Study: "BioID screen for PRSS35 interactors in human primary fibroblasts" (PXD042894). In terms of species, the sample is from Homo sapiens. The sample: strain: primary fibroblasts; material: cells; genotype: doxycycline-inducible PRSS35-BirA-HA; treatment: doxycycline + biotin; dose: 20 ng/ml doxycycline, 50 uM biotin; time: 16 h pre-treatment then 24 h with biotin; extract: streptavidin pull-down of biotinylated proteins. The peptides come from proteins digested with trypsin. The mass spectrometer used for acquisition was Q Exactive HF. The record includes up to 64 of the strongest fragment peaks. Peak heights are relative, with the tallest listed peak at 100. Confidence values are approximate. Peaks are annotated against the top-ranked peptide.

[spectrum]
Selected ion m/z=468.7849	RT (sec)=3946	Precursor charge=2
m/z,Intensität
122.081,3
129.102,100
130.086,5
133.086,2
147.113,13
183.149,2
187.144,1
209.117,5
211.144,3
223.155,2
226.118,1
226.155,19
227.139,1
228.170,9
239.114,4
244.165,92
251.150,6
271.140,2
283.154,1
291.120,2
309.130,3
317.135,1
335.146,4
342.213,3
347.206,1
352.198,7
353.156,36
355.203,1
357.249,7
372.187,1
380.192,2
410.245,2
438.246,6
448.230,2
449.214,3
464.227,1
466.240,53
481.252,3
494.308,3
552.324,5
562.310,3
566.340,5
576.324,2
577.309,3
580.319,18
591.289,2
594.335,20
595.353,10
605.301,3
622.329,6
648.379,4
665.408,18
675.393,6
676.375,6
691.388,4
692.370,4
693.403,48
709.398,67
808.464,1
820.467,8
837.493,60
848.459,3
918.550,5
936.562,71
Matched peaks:
y1-H2O+ 129.102
y1-NH3+ 130.086
y1+ 147.113
b2-NH3+ 211.144
internal HI-CO 223.155
y2-H2O+ 226.155
y2-NH3+ 227.139
b2+ 228.170
internal TH 239.114
y2+ 244.165
internal HI 251.150
internal NTH-H2O 335.146
b3+ 342.213
b6++ 347.206
internal THI 352.198
internal NTH 353.156
y6++ 355.203
y3+ 357.249
y7-H2O++ 410.245
internal NTHI 466.240
internal KNTH 481.252
y4+ 494.308
a5+ 552.324
b5-H2O+ 562.310
b5+ 580.319
y5+ 595.353
a6+ 665.408
b6-H2O+ 675.393
b6-NH3+ 676.375
y6-H2O+ 691.388
y6-NH3+ 692.370
b6+ 693.403
y6+ 709.398
y7-NH3+ 820.467
y7+ 837.493
precursor+ 936.562
Possible sequences: {"VKNTHIPK": 0.99}
Elemental formula: C42H73N13O11 | Calculated monoisotopic mass: 935.5553 Da | Precursor error: -0.0 ppm | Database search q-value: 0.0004 | Protein match: Inactive serine protease 35 (PRSS35, Q8N3Z0) | Precursor neutral mass: 935.555 Da | Order not fixed by the main ion series: none